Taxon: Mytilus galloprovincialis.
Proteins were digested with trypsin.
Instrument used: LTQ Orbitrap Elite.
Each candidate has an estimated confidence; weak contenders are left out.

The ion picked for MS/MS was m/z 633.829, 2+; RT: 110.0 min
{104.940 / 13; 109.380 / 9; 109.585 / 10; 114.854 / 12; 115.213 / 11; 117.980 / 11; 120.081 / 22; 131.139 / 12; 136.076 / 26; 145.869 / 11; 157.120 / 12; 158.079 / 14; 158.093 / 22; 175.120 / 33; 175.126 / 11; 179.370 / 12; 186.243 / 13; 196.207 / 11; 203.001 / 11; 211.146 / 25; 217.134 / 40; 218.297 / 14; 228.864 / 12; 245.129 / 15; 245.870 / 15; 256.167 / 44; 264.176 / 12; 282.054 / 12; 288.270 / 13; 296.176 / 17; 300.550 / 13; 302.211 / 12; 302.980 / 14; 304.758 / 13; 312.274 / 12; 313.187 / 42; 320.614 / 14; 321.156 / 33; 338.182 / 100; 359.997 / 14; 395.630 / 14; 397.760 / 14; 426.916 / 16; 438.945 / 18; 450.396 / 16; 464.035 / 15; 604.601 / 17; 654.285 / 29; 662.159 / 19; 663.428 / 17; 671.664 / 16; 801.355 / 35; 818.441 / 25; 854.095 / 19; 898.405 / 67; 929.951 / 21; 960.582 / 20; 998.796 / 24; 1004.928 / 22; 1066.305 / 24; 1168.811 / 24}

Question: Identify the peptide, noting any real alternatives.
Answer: VGVIPFSNDYR (prob. 0.99)

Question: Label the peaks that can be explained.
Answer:
* 120.081 = imm(F)
* 136.076 = imm(Y)
* 158.093 = y1-17
* 175.120 = y1
* 256.167 = b3
* 321.156 = y2-17
* 338.182 = y2
* 654.285 = y5
* 801.355 = y6
* 898.405 = y7